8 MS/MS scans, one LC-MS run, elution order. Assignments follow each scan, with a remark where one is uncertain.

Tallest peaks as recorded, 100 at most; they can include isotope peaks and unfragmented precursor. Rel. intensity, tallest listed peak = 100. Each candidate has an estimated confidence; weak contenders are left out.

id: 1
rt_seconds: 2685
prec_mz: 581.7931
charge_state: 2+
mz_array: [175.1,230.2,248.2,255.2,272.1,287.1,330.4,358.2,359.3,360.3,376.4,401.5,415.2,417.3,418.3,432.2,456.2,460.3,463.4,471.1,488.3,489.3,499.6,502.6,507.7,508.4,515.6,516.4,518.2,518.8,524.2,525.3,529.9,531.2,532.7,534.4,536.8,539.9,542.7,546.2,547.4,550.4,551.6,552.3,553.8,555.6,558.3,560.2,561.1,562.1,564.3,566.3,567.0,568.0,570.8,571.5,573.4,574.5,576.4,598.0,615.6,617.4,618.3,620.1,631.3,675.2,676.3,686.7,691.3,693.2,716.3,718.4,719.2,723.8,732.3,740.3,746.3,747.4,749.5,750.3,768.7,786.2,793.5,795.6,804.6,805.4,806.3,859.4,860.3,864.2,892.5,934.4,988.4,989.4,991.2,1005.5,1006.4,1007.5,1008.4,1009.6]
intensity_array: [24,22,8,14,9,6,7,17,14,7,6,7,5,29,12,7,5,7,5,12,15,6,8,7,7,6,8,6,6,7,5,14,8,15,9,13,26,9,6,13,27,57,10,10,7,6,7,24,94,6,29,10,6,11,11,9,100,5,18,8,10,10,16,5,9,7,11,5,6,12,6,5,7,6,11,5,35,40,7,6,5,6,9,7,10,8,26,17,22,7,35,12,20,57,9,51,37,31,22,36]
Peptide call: [+229.1629]-EEEEIER, 75%; else [+229.1629]-EEEELER, 5%
I/L variants: identical fragment masses.
Peak labels for the leading candidate:
  746.3 b4
  417.3 y3
  175.1 y1
  988.4 b6
  859.4 b5
  488.3 b2
  546.2 y4
  617.4 b3
  460.3 a2
  675.2 y5
  489.3 b2 iso1
  287.1 y2-NH3

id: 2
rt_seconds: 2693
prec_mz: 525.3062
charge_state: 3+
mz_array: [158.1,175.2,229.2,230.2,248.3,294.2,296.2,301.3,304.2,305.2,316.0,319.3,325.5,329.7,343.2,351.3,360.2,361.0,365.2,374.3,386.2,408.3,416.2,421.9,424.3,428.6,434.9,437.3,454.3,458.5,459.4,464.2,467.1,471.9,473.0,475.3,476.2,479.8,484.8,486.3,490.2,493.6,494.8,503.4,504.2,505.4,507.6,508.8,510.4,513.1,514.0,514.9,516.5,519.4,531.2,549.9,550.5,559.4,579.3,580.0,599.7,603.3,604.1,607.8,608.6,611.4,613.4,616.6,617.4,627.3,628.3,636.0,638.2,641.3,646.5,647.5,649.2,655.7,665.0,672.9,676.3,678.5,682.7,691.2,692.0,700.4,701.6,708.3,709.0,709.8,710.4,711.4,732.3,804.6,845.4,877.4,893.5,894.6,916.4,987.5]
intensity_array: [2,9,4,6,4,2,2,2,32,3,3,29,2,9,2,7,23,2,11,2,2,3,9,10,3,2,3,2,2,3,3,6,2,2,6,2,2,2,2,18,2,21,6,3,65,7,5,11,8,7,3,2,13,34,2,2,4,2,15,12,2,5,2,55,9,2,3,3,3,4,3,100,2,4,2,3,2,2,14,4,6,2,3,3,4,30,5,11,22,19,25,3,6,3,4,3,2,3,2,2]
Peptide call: [+229.1629]-K[+229.1629]AALEQDNAR, 98%
Peak labels:
  607.8 b7(2+)
  519.4 precursor-H2O(3+)
  700.4 b9(2+)
  360.2 y3
  486.3 b5(2+)
  665.0 b8(2+)
  365.2 b3(2+)
  421.9 b4(2+)
  175.2 y1
  329.7 b2(2+)
  732.3 y6
  603.3 y5
  845.4 y7
  475.3 y4
  987.5 y9
  604.1 y5 iso1
  916.4 y8

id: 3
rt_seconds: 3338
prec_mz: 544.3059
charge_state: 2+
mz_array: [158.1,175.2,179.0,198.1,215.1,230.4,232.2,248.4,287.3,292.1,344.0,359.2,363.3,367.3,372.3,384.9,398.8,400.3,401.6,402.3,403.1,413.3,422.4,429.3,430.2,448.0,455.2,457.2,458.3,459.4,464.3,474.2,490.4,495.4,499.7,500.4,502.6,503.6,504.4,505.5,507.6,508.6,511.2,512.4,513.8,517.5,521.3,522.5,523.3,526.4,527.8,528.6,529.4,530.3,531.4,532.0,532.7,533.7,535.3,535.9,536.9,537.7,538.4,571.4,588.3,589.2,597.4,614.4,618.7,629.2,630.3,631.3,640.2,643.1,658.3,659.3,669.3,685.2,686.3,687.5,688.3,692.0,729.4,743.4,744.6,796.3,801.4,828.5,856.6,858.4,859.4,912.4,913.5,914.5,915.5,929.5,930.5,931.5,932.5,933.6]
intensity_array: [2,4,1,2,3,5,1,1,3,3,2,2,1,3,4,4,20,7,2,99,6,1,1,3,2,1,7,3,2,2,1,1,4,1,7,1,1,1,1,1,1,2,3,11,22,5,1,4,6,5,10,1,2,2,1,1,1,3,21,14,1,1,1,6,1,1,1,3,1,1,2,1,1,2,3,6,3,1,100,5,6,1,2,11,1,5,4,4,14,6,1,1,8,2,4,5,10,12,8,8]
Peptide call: [+229.1629]-GLGNDGIGR, 95%
Peak labels:
  686.3 b5
  402.3 y4
  535.3 precursor-H2O(2+)
  856.6 b7
  743.4 b6
  913.5 b8
  400.3 b2
  403.1 y4 iso1
  688.3 y7
  571.4 b4
  687.5 b5 iso1
  801.4 y8
  372.3 a2
  828.5 a7
  175.2 y1
  215.1 y2-NH3
  287.3 b1
  429.3 a3
  614.4 y6-NH3
  669.3 b5-NH3
  457.2 b3
  914.5 b8 iso1
  744.6 b6 iso1

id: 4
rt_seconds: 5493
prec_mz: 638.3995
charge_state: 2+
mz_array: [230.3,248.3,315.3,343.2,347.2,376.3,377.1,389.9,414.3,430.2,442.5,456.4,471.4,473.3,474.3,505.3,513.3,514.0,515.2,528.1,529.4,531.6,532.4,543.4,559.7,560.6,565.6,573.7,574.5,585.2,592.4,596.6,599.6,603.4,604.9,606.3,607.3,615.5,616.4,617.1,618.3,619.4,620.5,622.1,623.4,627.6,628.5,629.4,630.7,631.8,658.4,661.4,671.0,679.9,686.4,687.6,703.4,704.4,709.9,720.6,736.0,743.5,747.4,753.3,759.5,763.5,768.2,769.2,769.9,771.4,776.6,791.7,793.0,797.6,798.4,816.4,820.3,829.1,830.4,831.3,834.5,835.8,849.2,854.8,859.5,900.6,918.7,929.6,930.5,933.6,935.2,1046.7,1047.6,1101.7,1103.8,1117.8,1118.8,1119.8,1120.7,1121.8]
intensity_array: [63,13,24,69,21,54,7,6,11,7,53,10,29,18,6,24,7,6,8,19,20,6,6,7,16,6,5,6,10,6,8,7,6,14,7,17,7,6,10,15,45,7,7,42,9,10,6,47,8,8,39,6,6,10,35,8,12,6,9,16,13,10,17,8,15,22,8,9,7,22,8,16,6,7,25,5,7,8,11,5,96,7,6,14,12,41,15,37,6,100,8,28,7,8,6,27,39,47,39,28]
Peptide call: [+229.1629]-LVSELEK[+229.1629], 90%
Peak labels:
  933.6 y6
  834.5 y5
  343.2 b1
  376.3 y1
  442.5 b2
  629.4 precursor-H2O(2+)
  618.3 y3
  900.6 b6
  658.4 b4
  505.3 y2
  315.3 a1
  771.4 b5
  529.4 b3
  747.4 y4
  414.3 a2
  619.4 y3 iso1
  377.1 y1 iso1

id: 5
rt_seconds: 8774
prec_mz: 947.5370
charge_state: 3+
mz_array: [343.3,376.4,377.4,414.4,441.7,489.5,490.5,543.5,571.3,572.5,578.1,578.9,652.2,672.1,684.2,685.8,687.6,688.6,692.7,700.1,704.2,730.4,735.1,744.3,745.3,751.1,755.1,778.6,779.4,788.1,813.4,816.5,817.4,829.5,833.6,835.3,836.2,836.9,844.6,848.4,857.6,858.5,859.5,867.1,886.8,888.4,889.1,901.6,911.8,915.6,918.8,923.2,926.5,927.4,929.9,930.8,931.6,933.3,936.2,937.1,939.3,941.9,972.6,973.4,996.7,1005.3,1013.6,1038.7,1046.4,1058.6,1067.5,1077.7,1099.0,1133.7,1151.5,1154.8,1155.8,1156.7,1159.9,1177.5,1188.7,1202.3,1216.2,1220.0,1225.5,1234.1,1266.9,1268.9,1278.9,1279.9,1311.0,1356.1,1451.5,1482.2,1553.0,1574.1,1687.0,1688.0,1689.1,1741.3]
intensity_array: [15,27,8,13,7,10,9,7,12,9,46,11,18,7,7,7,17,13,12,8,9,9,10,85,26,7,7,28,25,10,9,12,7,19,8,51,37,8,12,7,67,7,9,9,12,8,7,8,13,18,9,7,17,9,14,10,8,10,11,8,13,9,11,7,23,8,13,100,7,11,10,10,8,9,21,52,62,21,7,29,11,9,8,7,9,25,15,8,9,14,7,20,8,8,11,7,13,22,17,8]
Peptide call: [+229.1629]-EVIQC[+57.0215]LSEGQLSLPQLQQAIK[+229.1629], 90%
Peak labels:
  744.3 b11(2+)
  1154.8 y8
  835.3 b13-H2O(2+)
  578.1 y8(2+)
  778.6 b12-H2O(2+)
  376.4 y1
  687.6 b10(2+)
  1687.0 b13
  816.5 y5
  571.3 b3
  972.6 b6
  1188.7 b8
  489.5 y2
  941.9 precursor-H2O(3+)
  859.5 b5
  377.4 y1 iso1
  817.4 y5 iso1
  973.4 b6 iso1

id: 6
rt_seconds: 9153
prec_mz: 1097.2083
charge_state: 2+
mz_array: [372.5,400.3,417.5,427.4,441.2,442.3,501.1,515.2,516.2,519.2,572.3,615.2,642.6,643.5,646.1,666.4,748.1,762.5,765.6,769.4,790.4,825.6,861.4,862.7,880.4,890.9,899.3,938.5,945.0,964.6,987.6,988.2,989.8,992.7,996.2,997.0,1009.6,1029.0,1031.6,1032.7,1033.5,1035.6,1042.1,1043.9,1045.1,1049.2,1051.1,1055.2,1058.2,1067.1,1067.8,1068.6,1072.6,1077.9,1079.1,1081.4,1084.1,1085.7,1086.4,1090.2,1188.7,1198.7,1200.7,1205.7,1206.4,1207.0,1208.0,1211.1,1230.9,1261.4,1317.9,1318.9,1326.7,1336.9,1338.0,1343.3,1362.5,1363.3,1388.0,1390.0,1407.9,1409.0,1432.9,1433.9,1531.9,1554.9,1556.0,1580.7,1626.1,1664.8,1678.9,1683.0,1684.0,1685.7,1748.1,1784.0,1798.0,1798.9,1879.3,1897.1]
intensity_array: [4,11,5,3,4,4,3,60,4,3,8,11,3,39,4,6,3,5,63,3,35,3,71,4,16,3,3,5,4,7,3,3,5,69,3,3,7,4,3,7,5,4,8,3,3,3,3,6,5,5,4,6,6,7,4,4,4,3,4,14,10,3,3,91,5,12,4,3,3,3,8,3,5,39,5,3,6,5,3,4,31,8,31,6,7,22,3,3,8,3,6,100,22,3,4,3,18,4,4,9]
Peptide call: unidentified

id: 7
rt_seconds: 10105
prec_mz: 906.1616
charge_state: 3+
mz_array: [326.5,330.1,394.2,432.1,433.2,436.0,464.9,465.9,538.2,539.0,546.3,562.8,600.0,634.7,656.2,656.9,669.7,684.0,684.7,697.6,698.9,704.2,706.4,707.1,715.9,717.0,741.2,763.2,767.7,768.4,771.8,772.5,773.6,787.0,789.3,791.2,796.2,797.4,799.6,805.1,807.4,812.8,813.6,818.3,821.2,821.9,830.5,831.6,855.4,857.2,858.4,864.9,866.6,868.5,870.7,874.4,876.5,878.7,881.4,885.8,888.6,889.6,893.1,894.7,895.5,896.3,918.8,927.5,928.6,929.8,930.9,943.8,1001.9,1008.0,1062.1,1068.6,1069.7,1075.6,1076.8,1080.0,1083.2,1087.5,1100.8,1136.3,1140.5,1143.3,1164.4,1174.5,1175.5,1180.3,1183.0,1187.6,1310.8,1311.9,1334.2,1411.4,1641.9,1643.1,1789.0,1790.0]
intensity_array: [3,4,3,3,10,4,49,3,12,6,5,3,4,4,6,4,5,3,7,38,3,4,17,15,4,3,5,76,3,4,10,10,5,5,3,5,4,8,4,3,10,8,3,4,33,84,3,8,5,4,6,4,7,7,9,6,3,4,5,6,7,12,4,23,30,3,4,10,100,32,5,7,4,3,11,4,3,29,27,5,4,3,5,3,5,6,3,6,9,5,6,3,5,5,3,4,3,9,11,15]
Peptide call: [+229.1629]-FIFTQSDEITMVFPPTSLGK[+229.1629], 98%
Peak labels:
  928.6 y7
  821.9 b12(2+)
  763.2 b11-H2O(2+)
  464.9 y7(2+)
  697.6 b10-H2O(2+)
  1075.6 y8
  894.7 b13(2+)
  706.4 b10(2+)
  538.2 y8(2+)
  1789.0 b13
  433.2 y2
  771.8 b11(2+)
  831.6 y6
  866.6 b5
  1310.8 b9
  1311.9 b9 iso1
  546.3 y3
  1068.6 b7
  1641.9 b12

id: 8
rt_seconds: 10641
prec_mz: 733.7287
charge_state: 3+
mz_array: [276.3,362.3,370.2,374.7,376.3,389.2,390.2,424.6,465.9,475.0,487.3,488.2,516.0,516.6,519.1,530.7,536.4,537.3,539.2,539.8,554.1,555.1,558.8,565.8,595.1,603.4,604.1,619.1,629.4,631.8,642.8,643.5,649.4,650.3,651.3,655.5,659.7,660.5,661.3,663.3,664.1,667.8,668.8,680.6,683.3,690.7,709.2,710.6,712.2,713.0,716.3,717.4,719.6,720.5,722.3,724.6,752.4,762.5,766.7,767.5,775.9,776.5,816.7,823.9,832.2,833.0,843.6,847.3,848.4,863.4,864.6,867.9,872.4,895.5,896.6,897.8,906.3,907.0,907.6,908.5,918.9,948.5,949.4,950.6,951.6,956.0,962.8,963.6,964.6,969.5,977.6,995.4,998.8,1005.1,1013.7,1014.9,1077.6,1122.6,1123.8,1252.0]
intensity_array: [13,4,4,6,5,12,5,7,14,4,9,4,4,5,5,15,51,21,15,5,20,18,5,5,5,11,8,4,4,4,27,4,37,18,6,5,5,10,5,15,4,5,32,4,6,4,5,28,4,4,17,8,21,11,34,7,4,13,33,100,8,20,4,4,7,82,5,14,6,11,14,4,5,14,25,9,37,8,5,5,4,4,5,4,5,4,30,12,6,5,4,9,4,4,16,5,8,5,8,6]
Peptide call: [+229.1629]-GNFDALTEQMTILFLTR, 99%
Peak labels:
  536.4 y4
  906.3 b14(2+)
  649.4 y5
  668.8 b10(2+)
  962.8 b15(2+)
  710.6 b11-H2O(2+)
  537.3 y4 iso1
  719.6 b11(2+)
  650.3 y5 iso1
  716.3 b5-H2O
  663.3 b4
  539.2 b8(2+)
  847.3 b6
  762.5 y6
  276.3 y2
  389.2 y3
  863.4 y7
  603.4 b9(2+)
  717.4 b5-H2O iso1
  1077.6 b8
  848.4 b6 iso1
  1122.6 y9
  664.1 b4 iso1
  948.5 b7

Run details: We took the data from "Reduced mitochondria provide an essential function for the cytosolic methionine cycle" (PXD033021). The origin of the sample is Paratrimastix pyriformis. Conditions of this sample: material: cells; tmt channels: differential centrifugation subcellular fractions (LOPIT). Protein cleavage by trypsin. Spectra from Orbitrap Fusion, fragmentation method CID. Fragment tolerance: 0.5 m/z.